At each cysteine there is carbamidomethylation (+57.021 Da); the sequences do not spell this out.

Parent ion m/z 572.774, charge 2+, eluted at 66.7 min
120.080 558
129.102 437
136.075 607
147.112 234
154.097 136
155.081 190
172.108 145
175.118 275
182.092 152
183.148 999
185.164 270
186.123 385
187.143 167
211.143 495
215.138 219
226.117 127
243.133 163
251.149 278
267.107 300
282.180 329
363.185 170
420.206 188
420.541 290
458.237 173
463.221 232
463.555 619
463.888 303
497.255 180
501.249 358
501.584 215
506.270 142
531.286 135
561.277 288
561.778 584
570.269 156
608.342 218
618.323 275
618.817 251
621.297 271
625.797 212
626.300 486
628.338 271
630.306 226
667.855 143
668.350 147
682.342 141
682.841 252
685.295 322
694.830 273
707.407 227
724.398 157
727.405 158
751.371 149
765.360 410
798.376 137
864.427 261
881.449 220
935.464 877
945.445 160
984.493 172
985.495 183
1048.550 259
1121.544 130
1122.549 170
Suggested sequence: QAFIDFM[+15.9949]TR (highly likely)
Modified residues: oxidation on M7; Calculated mass: 1143.5383 Da; Matched intensity: 14%; Bond coverage: 5 of 8; From protein: Alpha-actinin-3 (Actn3, O88990); Species: Mus musculus; Specificity: one end was not made by the enzyme; Residues whose order the peaks leave open: Q1-A2, F6-T8
Explained peaks:
| m/z | ion |
|---|---|
| 175.12 | y1+ |
| 570.27 | y4+ |
| 685.30 | y5+ |
| 798.38 | y6+ |
| 945.45 | y7+ |
| 506.27 | y4-CH4SO+ |
| 621.30 | y5-CH4SO+ |
| 881.45 | y7-CH4SO+ |
| 182.09 | b2-H2O+ |
| 172.11 | a2+ |
| 120.08 | Imm-F |

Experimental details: Derived from Mus musculus. Conditions of this sample: strain: C57BL/6J; material: quadriceps muscle; extract: multiplexed kinase inhibitor bead enrichment. Protease used: trypsin. The instrument in this experiment was Q Exactive HF; ions were fragmented by HCD.